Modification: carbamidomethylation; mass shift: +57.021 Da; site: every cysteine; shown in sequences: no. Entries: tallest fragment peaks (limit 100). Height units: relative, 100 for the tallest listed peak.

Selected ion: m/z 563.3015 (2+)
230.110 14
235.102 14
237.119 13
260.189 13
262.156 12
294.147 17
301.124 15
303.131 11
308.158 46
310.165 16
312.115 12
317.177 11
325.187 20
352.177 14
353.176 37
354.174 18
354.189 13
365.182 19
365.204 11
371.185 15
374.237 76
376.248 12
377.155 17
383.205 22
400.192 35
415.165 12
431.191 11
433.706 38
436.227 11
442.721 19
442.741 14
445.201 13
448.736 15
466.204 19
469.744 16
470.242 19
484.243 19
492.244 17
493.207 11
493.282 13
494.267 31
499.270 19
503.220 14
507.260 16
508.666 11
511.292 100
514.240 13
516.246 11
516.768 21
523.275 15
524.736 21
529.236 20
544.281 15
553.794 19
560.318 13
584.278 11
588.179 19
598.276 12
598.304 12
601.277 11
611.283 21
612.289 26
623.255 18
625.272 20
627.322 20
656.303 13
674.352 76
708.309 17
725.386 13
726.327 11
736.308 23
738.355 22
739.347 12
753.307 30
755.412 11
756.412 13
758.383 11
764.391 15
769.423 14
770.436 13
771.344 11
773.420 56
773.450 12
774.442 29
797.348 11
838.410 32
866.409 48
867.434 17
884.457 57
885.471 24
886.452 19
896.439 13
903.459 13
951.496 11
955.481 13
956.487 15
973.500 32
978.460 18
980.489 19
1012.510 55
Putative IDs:
#1 IGAE[-18.0106]VYHNLK, strong, 90%
Formula: C52H80N14O14
Calculated mass: 1124.5978 Da
Error: -8.3 ppm
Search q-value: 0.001
Measured neutral mass: 1124.588 Da
Residues the ladder does not order: L9-K10
Assigned peaks:
511.292,y4
674.352,y5
374.237,y3
884.457,y7
773.420,y6
1012.510,y9
866.409,b8
433.706,b8^2
353.176,b4
400.192,int VYH
838.410,a8
494.267,y4-NH3
867.434,y7-NH3
956.487,y8 iso1
260.189,y2
445.201,int AE[-18.0106]VY
493.282,y4-H2O
955.481,y8
415.165,int YHN

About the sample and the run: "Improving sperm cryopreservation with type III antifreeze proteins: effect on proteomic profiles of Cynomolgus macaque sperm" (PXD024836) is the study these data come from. Recorded for this sample: organism: Macaca fascicularis; material: sperm. The digesting enzyme was trypsin. The experiment used timsTOF Pro as its mass spectrometer.